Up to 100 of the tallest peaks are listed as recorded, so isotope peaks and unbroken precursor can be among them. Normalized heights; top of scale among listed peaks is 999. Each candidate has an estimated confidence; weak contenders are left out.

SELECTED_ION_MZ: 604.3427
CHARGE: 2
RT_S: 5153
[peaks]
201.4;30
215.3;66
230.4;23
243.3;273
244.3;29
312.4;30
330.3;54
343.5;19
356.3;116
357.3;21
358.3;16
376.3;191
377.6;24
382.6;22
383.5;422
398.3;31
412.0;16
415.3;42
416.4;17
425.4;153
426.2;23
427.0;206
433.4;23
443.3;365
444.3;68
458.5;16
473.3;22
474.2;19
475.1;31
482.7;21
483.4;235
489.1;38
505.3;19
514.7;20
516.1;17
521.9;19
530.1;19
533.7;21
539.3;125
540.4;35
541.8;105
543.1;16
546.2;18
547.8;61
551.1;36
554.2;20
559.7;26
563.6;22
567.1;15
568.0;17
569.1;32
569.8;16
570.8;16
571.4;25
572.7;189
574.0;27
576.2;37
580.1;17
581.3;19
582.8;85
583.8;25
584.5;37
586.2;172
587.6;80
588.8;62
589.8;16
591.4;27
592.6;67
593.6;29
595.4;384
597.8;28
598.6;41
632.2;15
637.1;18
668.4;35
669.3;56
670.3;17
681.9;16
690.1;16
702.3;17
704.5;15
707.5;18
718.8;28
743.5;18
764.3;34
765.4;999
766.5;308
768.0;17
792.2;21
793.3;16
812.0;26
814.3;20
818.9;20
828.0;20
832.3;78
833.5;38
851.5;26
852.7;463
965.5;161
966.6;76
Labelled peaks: 215.3 a2, 243.3 b2, 356.3 b3, 357.3 b3 M+1, 376.3 y1, 383.5 y4++, 425.4 b4-H2O, 426.2 b4-H2O M+1, 427.0 y5++, 443.3 b4, 444.3 b4 M+1, 483.4 y6++, 539.3 y2, 595.4 parent-H2O++, 668.4 y3, 669.3 b6, 670.3 b6 M+1, 765.4 y4, 766.5 y4 M+1, 832.3 b7, 833.5 b7 M+1, 852.7 y5, 965.5 y6, 966.6 y6 M+1
Proposed peptide: IEISPEYK(+229.16)
Assignment confidence: 99%
Modifications: a TMT 6/10/11-plex tag on K8; Formula: C53[13C]4H91N10[15N]O17; Monoisotopic mass: 1206.6699 Da; Precursor mass error: +0.8 ppm; Matched intensity: 67%; Cleavages seen: 6 of 7; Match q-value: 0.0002; Stretches of unproven order: I1-E2

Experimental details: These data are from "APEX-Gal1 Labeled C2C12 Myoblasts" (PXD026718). This sample is of Mus musculus origin. Experimental condition: strain: C2C12; material: myoblast cells; treatment: APEX-galectin-1 proximity labeling; extract: streptavidin enrichment of biotinylated proteins. Proteolytic enzyme: trypsin. Precursors were fragmented using CID; instrument: Orbitrap Fusion. Fragment masses are of low resolution, good to about 0.5 m/z.